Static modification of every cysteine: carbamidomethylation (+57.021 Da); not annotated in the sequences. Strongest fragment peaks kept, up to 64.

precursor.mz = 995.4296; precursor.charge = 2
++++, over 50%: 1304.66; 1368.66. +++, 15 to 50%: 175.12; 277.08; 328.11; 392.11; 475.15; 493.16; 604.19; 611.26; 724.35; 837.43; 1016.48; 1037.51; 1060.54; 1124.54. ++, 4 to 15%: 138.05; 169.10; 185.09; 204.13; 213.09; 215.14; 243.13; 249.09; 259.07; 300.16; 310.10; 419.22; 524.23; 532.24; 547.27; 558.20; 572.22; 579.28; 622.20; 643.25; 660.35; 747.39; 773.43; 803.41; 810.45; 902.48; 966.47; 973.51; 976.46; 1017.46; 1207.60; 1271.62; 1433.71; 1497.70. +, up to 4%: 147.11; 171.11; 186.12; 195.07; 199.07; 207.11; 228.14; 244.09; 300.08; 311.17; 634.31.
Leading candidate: M[+15.9949]EDTEPFSAELLSAMM[+15.9949]R
Posterior probability: 0.50
Other possibilities: M[+15.9949]EDTEPFSAELLSAM[+15.9949]MR [0.50]
Same sequence; the site is what is uncertain.
Protein: Guanine nucleotide-binding protein G(o) subunit alpha (Gnao1, P18872)
Protein positions: 114-130
Annotation for the first candidate:
175.12 y1
524.23 y4
611.26 y5
724.35 y6
837.43 y7
966.47 y8
1037.51 y9
1124.54 y10
1271.62 y11
1368.66 y12
1497.70 y13
277.08 b2
392.11 b3
493.16 b4
622.20 b5
660.35 y6-64
773.43 y7-64
902.48 y8-64
973.51 y9-64
1060.54 y10-64
1304.66 y12-64
1433.71 y13-64
213.09 b2-64
259.07 b2-18
328.11 b3-64
475.15 b4-18
604.19 b5-18
249.09 a2
215.14 internal-EL-28
243.13 internal-EL
532.24 internal-PFSAE

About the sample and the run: Sample from Mus musculus. Sample details: treatment: proximity labeling with Lamp1 bait. Digestion enzyme: trypsin. MS2 spectra: HCD, acquired on Q Exactive.